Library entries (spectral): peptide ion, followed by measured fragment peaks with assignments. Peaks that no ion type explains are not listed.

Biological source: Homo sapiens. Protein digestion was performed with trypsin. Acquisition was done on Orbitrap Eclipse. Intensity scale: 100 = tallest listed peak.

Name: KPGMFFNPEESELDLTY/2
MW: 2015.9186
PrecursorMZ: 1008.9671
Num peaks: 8
283.1296 68 y2+
414.2177 47 b4+
708.3585 54 b6+
822.3977 69 b7+
1048.4850 47 b9+
1177.5334 100 b10+
1264.5542 71 b11+
1393.6246 68 b12+
Est. probability: 0.99

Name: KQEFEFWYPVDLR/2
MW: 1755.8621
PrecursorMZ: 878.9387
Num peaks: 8
288.2031 100 y2+
599.3524 58 y5+
948.4945 41 y7+
1095.5608 49 y8+
1224.6049 39 y9+
1371.6727 49 y10+
1500.7266 73 y11+
1628.7731 22 y12+
Est. probability: 0.99